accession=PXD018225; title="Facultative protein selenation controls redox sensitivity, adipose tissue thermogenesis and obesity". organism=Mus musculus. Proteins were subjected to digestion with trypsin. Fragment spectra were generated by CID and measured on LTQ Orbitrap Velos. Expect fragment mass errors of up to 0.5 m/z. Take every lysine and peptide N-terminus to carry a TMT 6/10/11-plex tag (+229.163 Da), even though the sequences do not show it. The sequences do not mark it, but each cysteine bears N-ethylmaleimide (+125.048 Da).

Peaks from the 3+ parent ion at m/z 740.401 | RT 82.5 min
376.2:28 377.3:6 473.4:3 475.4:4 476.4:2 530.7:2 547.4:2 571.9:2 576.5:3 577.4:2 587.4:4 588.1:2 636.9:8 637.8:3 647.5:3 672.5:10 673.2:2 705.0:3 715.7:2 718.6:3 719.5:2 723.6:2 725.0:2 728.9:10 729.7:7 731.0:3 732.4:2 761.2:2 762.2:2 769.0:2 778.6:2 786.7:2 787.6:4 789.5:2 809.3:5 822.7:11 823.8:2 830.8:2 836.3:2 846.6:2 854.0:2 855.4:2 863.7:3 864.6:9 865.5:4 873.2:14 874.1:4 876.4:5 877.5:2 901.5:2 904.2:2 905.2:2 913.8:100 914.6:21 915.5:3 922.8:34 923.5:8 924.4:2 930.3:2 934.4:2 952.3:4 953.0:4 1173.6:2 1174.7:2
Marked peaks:
376.2: y1+ +K
475.4: y2+ +V
576.5: y3+ +T
647.5: y4+ +A
876.4: y6+ +ND
473.4: b3+ +VSG
1173.6: b8+
587.4: b8++
672.5: b10++ +VA
822.7: b13++ +NDA
873.2: b14++ +T
922.8: b15++ +V
913.8: b15-H2O++
377.3: y1+ isotope
476.4: y2+ isotope
877.5: y6+ isotope
1174.7: b8+ isotope
Assignment: VSGVECMIVANDATVK, 99%
Modified residues: only the fixed ones; Monoisotopic mass: 2218.1743 Da; Bond coverage: 7 of 15; Source protein: Methylcrotonoyl-CoA carboxylase beta chain, mitochondrial (Mccc2, Q3ULD5); Protein positions: 126-141; Protein's organism: Mus musculus; Residues the ladder does not order: V1-G3, V4-I8, V9-A10, N11-D12